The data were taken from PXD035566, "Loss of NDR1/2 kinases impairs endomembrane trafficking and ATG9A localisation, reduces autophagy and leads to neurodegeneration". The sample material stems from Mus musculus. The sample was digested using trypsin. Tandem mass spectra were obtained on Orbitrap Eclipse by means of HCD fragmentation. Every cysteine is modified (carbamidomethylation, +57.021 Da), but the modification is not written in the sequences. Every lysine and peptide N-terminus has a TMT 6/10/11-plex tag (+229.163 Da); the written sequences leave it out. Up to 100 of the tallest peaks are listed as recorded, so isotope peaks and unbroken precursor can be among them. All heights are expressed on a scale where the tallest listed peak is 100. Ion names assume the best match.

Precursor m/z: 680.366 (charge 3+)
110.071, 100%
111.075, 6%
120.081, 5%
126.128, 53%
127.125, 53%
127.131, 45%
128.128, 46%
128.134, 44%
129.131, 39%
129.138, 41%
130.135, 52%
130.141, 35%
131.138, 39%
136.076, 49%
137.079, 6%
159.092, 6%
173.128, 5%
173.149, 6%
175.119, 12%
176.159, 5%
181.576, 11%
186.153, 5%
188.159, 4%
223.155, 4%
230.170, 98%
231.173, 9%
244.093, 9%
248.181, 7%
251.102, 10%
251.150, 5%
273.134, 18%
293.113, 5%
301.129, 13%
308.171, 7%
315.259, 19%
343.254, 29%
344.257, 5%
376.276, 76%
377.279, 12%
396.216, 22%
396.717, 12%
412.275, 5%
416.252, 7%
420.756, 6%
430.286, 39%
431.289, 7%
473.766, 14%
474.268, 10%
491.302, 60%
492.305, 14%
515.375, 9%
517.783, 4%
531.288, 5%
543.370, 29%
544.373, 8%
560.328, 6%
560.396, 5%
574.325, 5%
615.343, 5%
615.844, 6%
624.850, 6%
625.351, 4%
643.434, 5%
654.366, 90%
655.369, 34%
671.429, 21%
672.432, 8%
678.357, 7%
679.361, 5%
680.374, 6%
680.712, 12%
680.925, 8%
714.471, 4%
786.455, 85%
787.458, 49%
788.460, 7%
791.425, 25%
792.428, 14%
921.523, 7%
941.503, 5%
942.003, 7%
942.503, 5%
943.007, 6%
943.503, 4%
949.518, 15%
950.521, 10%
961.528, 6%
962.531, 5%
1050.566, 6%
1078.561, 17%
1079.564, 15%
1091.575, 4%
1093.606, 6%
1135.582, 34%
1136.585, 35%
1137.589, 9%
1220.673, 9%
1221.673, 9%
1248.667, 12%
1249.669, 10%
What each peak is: 376.276 y1 | 491.302 y2 | 654.366 y3 | 791.425 y4 | 396.216 y4++ | 961.528 y6 | 343.254 b1 | 430.286 b2 | 543.370 b3 | 671.429 b4 | 786.455 b5 | 949.518 b6 | 1078.561 b7 | 1135.582 b8 | 1248.667 b9 | 412.275 b2-H2O | 315.259 a1 | 515.375 a3 | 643.434 a4 | 921.523 a6 | 1050.566 a7 | 1220.673 a9 | 223.155 LH-CO internal | 244.093 QD internal | 251.150 LH internal | 273.134 HY-CO internal | 293.113 YE internal | 301.129 HY internal | 308.171 GLH internal | 110.071 imm. H | 136.076 imm. Y | 230.170 tag ion | 126.128 reporter | 127.125 reporter | 127.131 reporter | 128.128 reporter | 128.134 reporter | 129.131 reporter | 129.138 reporter | 130.135 reporter | 130.141 reporter | 131.138 reporter | 111.075 imm. H isotope | 137.079 imm. Y isotope | 231.173 tag ion isotope | 344.257 b1 isotope | 377.279 y1 isotope | 396.717 y4++ isotope | 431.289 b2 isotope | 492.305 y2 isotope | 544.373 b3 isotope | 655.369 y3 isotope | 672.432 b4 isotope | 787.458 b5 isotope | 788.460 b5 2nd isotope | 792.428 y4 isotope | 950.521 b6 isotope | 962.531 y6 isotope | 1079.564 b7 isotope | 1136.585 b8 isotope | 1137.589 b8 2nd isotope | 1221.673 a9 isotope | 1249.669 b9 isotope
Likeliest peptide: ISLQDYEGLHYDK, high, 99%
Mods: only the fixed ones | Calculated monoisotopic mass: 2038.0777 Da | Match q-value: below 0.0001 | Taxon: Mus musculus